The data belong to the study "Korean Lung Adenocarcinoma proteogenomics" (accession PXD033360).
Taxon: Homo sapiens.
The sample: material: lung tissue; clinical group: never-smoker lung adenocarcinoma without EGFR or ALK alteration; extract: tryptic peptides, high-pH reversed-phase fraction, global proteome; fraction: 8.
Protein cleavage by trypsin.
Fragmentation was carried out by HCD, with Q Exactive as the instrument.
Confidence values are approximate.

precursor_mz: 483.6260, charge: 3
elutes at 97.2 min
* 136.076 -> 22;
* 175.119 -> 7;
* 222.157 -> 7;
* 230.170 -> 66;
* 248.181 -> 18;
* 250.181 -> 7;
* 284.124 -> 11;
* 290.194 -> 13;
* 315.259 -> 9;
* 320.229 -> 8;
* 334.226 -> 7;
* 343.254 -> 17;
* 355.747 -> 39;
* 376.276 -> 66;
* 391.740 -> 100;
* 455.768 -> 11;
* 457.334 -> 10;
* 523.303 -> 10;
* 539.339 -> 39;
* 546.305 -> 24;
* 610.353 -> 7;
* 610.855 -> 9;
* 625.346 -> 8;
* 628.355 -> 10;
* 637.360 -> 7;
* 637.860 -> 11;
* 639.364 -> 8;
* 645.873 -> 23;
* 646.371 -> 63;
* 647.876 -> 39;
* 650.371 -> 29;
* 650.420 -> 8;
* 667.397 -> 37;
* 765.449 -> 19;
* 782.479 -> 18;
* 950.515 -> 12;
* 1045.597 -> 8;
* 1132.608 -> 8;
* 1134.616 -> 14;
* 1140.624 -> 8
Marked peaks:
* 376.276 = y1 +K[TMT6plex]
* 539.339 = y2 +Y
* 667.397 = y3 +Q
* 950.515 = y6 +PAD
* 343.254 = b1 +[TMT6plex]-I
* 250.181 = b2^2 +R
* 334.226 = b4^2 +PA
* 782.479 = b5 +D
* 391.740 = b5^2
* 455.768 = b6^2 +Q
* 650.371 = y3-17
* 290.194 = b3-17^2
* 650.420 = b4-17
* 765.449 = b5-17
* 315.259 = a1
* 284.124 = int PAD
* 136.076 = imm Y
* 230.170 = tag ion
Best candidate: [TMT6plex]-IRPADQYK[TMT6plex] (0.99)
Mods: a TMT 6/10/11-plex tag on the N-terminus and a TMT 6/10/11-plex tag on K8; Formula: C60[13C]8H111N15[15N]2O17; Calculated monoisotopic mass: 1447.8553 Da; Error: +0.6 ppm; Matched intensity: 58%; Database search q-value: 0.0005; Source protein: Unconventional myosin-VI (MYO6, Q9UM54); Organism: Homo sapiens; Termini: one end was not made by the enzyme; Residues the ladder does not order: P3-A4